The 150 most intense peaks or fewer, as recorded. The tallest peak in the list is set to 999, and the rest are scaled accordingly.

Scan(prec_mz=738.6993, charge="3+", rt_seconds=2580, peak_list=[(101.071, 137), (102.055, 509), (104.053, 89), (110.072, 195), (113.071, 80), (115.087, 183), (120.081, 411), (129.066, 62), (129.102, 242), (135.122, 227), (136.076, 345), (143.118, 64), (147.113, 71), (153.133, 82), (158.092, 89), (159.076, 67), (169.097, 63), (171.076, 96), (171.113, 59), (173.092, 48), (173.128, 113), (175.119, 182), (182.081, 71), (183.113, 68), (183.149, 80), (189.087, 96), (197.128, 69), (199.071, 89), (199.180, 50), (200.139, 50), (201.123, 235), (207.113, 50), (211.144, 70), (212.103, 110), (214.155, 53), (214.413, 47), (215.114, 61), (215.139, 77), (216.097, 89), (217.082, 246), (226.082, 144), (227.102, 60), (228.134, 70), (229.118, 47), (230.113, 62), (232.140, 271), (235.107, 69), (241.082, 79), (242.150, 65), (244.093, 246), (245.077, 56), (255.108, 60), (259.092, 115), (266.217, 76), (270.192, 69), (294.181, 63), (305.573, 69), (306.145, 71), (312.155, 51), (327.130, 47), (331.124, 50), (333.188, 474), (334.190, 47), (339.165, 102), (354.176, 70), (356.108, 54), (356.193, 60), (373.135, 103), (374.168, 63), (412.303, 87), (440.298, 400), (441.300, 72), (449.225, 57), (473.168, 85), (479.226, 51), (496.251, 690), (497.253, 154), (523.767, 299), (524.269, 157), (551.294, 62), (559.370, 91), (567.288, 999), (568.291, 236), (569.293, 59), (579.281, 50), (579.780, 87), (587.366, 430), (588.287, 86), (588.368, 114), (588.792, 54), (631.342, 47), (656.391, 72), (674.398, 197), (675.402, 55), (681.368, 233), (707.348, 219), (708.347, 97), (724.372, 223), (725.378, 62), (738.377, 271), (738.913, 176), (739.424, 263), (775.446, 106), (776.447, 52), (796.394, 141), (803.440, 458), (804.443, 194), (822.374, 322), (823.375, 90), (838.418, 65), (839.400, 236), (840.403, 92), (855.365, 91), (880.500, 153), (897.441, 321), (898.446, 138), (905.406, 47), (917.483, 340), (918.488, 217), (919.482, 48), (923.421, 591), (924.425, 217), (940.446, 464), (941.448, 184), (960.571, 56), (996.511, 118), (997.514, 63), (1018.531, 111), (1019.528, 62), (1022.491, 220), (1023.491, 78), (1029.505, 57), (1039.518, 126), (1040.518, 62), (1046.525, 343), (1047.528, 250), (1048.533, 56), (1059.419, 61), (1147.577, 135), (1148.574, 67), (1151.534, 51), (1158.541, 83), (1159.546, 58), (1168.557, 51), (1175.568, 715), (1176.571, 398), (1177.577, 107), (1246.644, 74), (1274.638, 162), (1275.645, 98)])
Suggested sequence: RIGIFSENEEVTDR[Deamidated]AYTGR
Match confidence: probable, 90%
Lower-ranked matches: none found
Molecular formula: C94H148N28O34; Theoretical neutral mass: 2213.0713 Da; Bonds covered: 16 of 18; From protein: Sarcoplasmic/endoplasmic reticulum calcium ATPase 1 (Atp2a1, Q8R429); Location: 638-656; Measured neutral mass: 2213.076 Da
What each peak is: y5+ (567.29) | b10+ (1175.57) | y4+ (496.25) | y8-NH3+ (923.42) | imm(E) (102.06) | y3+ (333.19) | y8+ (940.45) | b7+ (803.44) | b5+ (587.37) | imm(F) (120.08) | b4+ (440.30) | b10+ M+1 (1176.57) | imm(Y) (136.08) | b9+ (1046.53) | b8+ (917.48) | y7-NH3+ (822.37) | b9++ (523.77) | y2+ (232.14) | b9+ M+1 (1047.53) | internal SE (217.08) | internal EN (244.09) | y7+ (839.40) | y5+ M+1 (568.29) | internal VT (201.12) | y6+ (724.37) | y9-NH3+ (1022.49) | y6-NH3+ (707.35) | y8-NH3+ M+1 (924.43) | b8+ M+1 (918.49) | b6+ (674.40) | b7+ M+1 (804.44) | y8+ M+1 (941.45) | y1+ (175.12) | b11+ (1274.64) | b9++ M+1 (524.27) | y4+ M+1 (497.25) | internal EN-H2O (226.08) | a10+ (1147.58) | y9+ (1039.52) | internal EE (259.09) | b5+ M+1 (588.37) | internal VT-CO (173.13) | a9+ (1018.53) | b10+ M+2 (1177.58) | a7+ (775.45) | internal ENE (373.14) | b11+ M+1 (1275.65) | y6-NH3+ M+1 (708.35) | internal SE-CO (189.09) | y7+ M+1 (840.40) | a5+ (559.37) | y7-NH3+ M+1 (823.38) | internal EN-CO (216.10) | y1-NH3+ (158.09) | internal SE-H2O (199.07) | b10-NH3++ (579.78) | a4+ (412.30) | b10++ (588.29) | b10-NH3+ (1158.54) | internal EE-H2O (241.08) | y9-NH3+ M+1 (1023.49) | a11+ (1246.64) | b6-H2O+ (656.39) | b4+ M+1 (441.30) | y6-NH3++ (354.18) | b2+ (270.19) | internal FS (235.11) | internal VT-H2O (183.11) | a10+ M+1 (1148.57) | internal TG (159.08) | internal IG-CO (143.12) | internal TDR[Deamidated] (374.17) | y9+ M+1 (1040.52) | y6+ M+1 (725.38) | a9+ M+1 (1019.53) | y2-NH3+ (215.11) | y5+ M+2 (569.29) | internal IG (171.11) | b10-NH3+ M+1 (1159.55) | b9+ M+2 (1048.53) | b6+ M+1 (675.40) | b10++ M+1 (588.79) | a7+ M+1 (776.45) | y4-NH3+ (479.23) | y10-NH3+ (1151.53) | y10+ (1168.56) | internal FS-CO (207.11) | internal SEN (331.12) | b10-H2O++ (579.28) | internal EV (229.12) | y3+ M+1 (334.19)

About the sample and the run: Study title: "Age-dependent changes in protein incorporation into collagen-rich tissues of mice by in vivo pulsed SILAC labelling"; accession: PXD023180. Source organism: Mus musculus. Recorded for this sample: treatment: pulsed SILAC heavy lysine diet. Peptides were generated by digestion with trypsin. The technique used to fragment the peptides was HCD.